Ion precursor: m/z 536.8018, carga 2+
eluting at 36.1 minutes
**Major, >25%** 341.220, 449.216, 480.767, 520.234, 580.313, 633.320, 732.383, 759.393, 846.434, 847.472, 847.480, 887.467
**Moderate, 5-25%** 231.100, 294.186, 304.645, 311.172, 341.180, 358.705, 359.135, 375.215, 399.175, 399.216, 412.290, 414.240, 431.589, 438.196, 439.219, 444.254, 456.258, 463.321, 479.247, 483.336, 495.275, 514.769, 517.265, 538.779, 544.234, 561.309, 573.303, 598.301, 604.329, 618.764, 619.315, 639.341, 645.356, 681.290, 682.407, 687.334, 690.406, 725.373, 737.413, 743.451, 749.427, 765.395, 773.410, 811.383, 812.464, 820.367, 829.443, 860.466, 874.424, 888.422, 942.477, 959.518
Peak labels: 341.220: b(3); 520.234: y(5); 633.320: y(6); 732.383: y(7); 812.464: b(8); 846.434: y(8); 942.477: y(9)-NH3; 959.518: y(9)
Ranked matches:
  IINVLGSDNK (confidence 0.99)
PTMs: none
Elemental formula: C46H81N13O16
Precursor error: -3.1 ppm
Matched intensity: 25%
Backbone bonds with an ion: 6 of 9
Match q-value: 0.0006
Neutral mass: 1071.589 Da
Residues whose order the peaks leave open: G6-D8, N9-K10

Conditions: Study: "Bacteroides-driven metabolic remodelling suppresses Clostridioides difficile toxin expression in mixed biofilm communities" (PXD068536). The sample under study is from Phocaeicola dorei CL02T00C15. The study asks how Bacteroides species change Clostridioides difficile toxin expression in mixed biofilms. Proteomics compares Phocaeicola (Bacteroides) dorei biofilms grown alone with biofilms co-cultured with C. difficile, three biological replicates each. Sample conditions: strain: CL02T00C15; medium: SAB+ broth. The protease here was trypsin. Recorded on timsTOF Pro.